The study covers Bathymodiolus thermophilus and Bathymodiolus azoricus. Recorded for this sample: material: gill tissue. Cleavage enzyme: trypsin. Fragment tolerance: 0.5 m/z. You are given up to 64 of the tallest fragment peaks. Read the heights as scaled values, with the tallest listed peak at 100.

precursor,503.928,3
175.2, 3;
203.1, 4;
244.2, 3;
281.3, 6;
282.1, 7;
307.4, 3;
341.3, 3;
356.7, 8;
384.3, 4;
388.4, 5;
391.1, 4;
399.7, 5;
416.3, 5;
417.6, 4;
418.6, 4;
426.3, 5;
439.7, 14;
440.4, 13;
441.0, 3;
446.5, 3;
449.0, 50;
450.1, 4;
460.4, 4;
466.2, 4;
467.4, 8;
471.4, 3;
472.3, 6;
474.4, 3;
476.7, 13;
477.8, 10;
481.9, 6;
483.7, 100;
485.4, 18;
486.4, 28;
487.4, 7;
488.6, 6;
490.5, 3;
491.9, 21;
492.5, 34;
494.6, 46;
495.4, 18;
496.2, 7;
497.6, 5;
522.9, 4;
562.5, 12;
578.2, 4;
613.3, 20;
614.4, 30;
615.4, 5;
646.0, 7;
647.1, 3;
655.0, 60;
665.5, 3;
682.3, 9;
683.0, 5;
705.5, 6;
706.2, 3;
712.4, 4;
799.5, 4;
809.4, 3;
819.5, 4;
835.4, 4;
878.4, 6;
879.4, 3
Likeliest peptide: KAAITEPSVM(ox)M(ox)TAK (prob. 0.99)
Molecular formula: C63H112N16O22S2 | Monoisotopic mass: 1508.7579 Da | Explained intensity: 23% | Cleavages seen: 7 of 13 | Neutral mass: 1508.762 Da | Order not fixed by the main ion series: K1-I4, M11-K14
Peak labels:
  384.3 b4
  439.7 y8-H2O^2
  449.0 y8^2
  466.2 y4
  485.4 b5
  613.3 y5
  614.4 b6
  615.4 b6 isotope
  682.3 b13^2 or y13-H2O^2
  712.4 y6
  799.5 y7